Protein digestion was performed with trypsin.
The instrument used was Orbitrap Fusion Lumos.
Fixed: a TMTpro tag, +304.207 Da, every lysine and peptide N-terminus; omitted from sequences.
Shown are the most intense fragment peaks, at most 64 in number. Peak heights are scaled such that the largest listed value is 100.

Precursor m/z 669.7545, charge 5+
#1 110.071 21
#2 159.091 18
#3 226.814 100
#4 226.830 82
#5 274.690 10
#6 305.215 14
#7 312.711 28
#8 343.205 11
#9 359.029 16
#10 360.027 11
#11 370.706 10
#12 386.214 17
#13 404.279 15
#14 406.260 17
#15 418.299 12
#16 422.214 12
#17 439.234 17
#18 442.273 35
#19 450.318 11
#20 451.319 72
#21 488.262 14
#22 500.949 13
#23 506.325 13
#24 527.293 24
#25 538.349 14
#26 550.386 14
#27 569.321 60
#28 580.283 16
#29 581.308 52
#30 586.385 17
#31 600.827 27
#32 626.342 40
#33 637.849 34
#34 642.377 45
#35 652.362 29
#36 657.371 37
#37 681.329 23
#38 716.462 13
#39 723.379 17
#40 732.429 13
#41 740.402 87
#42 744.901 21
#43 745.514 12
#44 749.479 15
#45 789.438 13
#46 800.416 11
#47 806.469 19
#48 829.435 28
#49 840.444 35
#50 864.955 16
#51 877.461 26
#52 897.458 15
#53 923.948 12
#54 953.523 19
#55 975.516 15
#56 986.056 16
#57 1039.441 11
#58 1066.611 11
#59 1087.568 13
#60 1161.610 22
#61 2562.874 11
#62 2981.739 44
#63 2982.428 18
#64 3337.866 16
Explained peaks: 343.205 [y3 +PAR]; 740.402 [y7]; 370.706 [y7(2+)]; 877.461 [y8 +H]; 439.234 [y8(2+)]; 1161.610 [y11 +GQV]; 581.308 [y11(2+)]; 637.849 [y12(2+) +I]; 744.901 [y14(2+) +DV]; 442.273 [b1 +H]; 527.293 [b6(2+)]; 600.827 [b7(2+) +F]; 657.371 [b8(2+) +L]; 829.435 [b11(2+) +SQE]; 864.955 [b12(2+) +A]; 723.379 [y7-NH3]; 1087.568 [y10-NH3]; 800.416 [y15-NH3(2+)]; 422.214 [GQVH internal]; 110.071 [imm H]; 305.215 [intact tag]
Match: HPIYTHFLSQEAQDVIGQVHPQTAPAR (good, 90%)
Elemental formula: C144[13C]7H231N41[15N]2O43
Explained intensity: 35%
Bonds covered: 12 of 26
Order taken from the database: P2-H6, S9-E11, D14-V15, G17-V19, P21-A24, P25-R27